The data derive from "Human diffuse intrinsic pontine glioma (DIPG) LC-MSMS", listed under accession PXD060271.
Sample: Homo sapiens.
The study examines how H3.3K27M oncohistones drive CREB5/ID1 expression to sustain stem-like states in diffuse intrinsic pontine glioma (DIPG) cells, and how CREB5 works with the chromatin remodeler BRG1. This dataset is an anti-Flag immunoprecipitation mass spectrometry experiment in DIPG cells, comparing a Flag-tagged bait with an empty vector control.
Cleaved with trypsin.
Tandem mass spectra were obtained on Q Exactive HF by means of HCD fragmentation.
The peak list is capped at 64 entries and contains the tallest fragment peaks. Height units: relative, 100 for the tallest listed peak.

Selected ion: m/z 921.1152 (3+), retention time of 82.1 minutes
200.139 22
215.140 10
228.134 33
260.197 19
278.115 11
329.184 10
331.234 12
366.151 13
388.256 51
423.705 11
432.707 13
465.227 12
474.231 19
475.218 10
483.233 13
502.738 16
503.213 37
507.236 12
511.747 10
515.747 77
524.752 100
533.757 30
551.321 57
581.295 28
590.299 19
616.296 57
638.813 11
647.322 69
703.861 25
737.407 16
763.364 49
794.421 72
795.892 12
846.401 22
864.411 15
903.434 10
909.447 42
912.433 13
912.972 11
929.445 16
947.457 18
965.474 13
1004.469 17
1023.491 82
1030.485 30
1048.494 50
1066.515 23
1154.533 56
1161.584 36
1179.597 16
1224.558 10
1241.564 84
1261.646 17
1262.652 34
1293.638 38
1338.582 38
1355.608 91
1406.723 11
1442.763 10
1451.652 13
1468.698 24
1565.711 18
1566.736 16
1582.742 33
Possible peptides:
* NNHHLFTTTINLNSMNDGWYGALK: 99%
PTMs: none | Formula: C122H181N35O37S | Calculated mass: 2760.3078 Da | Source protein: Tight junction protein 1 (TJP1, Q07157) | Species: Homo sapiens | Observed mass: 2760.324 Da | Residues whose order the peaks leave open: N1-H3, L23-K24
Peak identities: y2 at 260.197, y3 at 331.234, y4 at 388.256, y5 at 551.321, y6 at 737.407, y7 at 794.421, y8 at 909.447, y9 at 1023.491, y10 at 1154.533, y11 at 1241.564, y12 at 1355.608, y13 at 1468.698, y14 at 1582.742, b3 at 366.151, b4 at 503.213, b5 at 616.296, b6 at 763.364, b7 at 864.411, b7++ at 432.707, b8++ at 483.233, b9 at 1066.515, b9++ at 533.757, b10 at 1179.597, b10++ at 590.299, b11 at 1293.638, b11++ at 647.322, b12 at 1406.723, b12++ at 703.861, y12-NH3 at 1338.582, y13-NH3 at 1451.652, y14-NH3 at 1565.711, b7-H2O at 846.401, b7-H2O++ at 423.705, b8-H2O at 947.457, b8-H2O++ at 474.231, b9-H2O at 1048.494, b9-H2O++ at 524.752, b10-H2O at 1161.584, b10-H2O++ at 581.295, b11-NH3++ at 638.813, b14-NH3++ at 795.892, a4 at 475.218, internal IN-CO at 200.139, internal TI at 215.140, internal IN at 228.134, internal TIN at 329.184